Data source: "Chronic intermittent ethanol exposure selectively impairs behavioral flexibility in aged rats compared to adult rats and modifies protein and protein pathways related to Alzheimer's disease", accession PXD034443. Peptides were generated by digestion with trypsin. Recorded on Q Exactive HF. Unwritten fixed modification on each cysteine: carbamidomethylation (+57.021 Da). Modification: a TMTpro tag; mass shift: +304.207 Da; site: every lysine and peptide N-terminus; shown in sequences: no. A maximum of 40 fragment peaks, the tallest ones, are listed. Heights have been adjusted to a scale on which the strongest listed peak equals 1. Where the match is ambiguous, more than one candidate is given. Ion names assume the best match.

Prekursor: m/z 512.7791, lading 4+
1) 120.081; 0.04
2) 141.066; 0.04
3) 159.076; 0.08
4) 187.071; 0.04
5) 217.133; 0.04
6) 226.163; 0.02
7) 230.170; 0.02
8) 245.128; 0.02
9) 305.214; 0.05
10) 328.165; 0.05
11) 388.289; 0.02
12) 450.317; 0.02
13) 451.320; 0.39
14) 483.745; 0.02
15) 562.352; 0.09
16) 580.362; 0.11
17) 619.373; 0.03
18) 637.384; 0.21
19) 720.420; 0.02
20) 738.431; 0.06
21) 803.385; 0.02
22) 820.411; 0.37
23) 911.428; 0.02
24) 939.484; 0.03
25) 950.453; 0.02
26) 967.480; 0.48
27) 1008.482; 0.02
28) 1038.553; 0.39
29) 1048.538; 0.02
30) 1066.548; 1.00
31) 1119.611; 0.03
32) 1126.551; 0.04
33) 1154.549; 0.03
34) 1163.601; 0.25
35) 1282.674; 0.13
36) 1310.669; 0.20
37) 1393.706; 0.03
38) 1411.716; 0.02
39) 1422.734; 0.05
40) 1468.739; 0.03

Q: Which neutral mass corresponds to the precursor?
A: Result 2047.087 Da; calc: (m/z − 1.00728) × 4.

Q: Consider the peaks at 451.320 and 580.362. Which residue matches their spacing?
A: The distance between the peaks is 129.042, which fits the residue mass of glutamate (E), 129.043.

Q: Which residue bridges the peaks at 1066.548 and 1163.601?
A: Difference 97.053, in line with proline (P) (residue mass 97.053).

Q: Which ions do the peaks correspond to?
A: 451.32 y(1) +K, 226.16 y(1) 2+, 580.36 y(2) +E, 637.38 y(3) +G, 738.43 y(4) +T, 820.41 b(4), 967.48 b(5) +F, 1066.55 b(6) +V, 1163.60 b(7) +P, 1310.67 b(8) +F, 1411.72 b(9) +T, 1468.74 b(10) +G, 562.35 y(2)-H2O, 619.37 y(3)-H2O, 720.42 y(4)-H2O, 803.39 b(4)-NH3, 950.45 b(5)-NH3, 1048.54 b(6)-H2O, 1393.71 b(9)-H2O, 939.48 a(5), 1038.55 a(6), 1282.67 a(8), 141.07 int(TG-H2O), 159.08 int(TG), 187.07 int(GE), 217.13 int(PF-CO), 245.13 int(PF), 120.08 imm F, 305.21 cleaved tag

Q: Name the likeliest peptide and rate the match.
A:
1. DREDFVPFTGEK (confidence 0.99)

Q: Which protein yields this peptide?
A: Tropomodulin-2 (Tmod2, P70566), residues 82 to 93.

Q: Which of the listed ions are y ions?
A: y1, y2, y3 and y4.